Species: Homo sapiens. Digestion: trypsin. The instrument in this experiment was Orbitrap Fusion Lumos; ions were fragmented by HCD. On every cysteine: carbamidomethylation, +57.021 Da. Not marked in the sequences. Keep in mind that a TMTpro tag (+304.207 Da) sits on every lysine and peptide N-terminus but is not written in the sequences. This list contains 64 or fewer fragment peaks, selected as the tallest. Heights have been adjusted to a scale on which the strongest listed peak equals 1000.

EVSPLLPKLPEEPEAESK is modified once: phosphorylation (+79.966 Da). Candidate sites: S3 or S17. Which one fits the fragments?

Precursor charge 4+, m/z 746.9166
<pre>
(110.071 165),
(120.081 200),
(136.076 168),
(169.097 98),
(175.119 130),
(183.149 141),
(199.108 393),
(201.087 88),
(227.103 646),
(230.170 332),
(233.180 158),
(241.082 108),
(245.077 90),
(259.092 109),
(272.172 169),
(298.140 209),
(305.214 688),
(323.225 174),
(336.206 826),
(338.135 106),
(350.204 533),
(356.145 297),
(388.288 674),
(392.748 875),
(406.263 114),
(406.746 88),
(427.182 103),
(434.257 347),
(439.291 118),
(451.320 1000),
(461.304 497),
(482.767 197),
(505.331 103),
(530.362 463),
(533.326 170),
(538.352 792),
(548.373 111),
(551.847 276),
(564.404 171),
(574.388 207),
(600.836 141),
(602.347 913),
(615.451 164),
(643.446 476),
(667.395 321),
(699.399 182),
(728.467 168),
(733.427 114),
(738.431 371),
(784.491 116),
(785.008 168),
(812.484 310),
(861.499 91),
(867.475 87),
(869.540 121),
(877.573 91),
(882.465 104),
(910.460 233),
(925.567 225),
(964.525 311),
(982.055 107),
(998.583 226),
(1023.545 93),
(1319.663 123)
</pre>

The residue carrying it is S3: EVS[Phospho]PLLPKLPEEPEAESK. It is S3, and not S17, that fits y2 at 538.352, y3 at 667.395 and y4 at 738.431.

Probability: 0.99
Ion assignments:
- PEA internal, 298.140
- cleaved tag, 305.214
- PEE-H2O internal, 338.135
- PEE internal, 356.145
- a1, 406.263
- EPEA internal, 427.182
- b1, 434.257
- y1, 451.320
- y6^2, 482.767
- a2, 505.331
- b2, 533.326
- y2, 538.352
- b3-H3PO4, 602.347
- LPK internal, 643.446
- y3, 667.395
- b4-H3PO4, 699.399
- y4, 738.431
- b5-H3PO4, 812.484
- y5, 867.475
- PKLPE internal, 869.540
- a5, 882.465
- b5, 910.460
- b6-H3PO4, 925.567
- y6, 964.525
- PKLPEE internal, 998.583
- b6, 1023.545
- y9, 1319.663